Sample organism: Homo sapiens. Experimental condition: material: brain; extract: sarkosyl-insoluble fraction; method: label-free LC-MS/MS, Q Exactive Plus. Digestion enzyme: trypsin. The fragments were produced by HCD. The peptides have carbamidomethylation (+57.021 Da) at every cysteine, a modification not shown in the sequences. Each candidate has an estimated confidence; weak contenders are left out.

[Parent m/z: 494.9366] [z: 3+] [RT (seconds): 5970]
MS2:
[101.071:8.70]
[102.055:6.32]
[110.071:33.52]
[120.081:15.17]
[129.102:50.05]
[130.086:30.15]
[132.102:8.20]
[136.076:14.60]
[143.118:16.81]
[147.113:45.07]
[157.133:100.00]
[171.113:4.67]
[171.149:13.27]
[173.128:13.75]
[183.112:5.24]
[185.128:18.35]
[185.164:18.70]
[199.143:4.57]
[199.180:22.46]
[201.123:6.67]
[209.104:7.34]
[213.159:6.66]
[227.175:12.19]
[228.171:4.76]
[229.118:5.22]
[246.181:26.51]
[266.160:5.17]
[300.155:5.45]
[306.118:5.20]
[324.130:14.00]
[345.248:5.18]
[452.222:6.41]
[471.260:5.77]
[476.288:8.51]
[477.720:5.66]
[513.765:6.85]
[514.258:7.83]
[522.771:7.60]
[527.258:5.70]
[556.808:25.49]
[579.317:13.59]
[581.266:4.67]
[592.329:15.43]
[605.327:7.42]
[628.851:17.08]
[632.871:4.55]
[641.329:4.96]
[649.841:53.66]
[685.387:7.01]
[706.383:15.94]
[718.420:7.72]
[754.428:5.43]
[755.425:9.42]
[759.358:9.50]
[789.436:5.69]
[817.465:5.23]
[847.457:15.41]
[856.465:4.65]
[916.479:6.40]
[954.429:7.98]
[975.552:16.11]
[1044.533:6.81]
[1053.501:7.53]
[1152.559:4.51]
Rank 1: ALDAHKELEMVVK
Estimated probability: 99%
Competing matches: -
PTMs: none
Protein match: Ephexin-1 (NGEF, Q8N5V2)
Organism: Homo sapiens
Peptide ends: one end was not made by the enzyme
Residues whose order the peaks leave open: none
Peaks accounted for: y1 147.113; y2 246.181; y3 345.248; y3²⁺ 173.128; y4 476.288; y5 605.327; y6 718.420; y7 847.457; y8 975.552; y9²⁺ 556.808; y10²⁺ 592.329; y11²⁺ 649.841; y12²⁺ 706.383; y12³⁺ 471.260; b2 185.128; b3 300.155; y1-H2O 129.102; y1-NH3 130.086; y2-H2O 228.171; y11-NH3²⁺ 641.329; a2 157.133; internal VV-CO 171.149; internal VV 199.143; internal LD-CO 201.123; internal AH 209.104; internal LD 229.118; internal HK 266.160; internal DAH 324.130; internal DAHK 452.222; immonium E 102.055; immonium H 110.071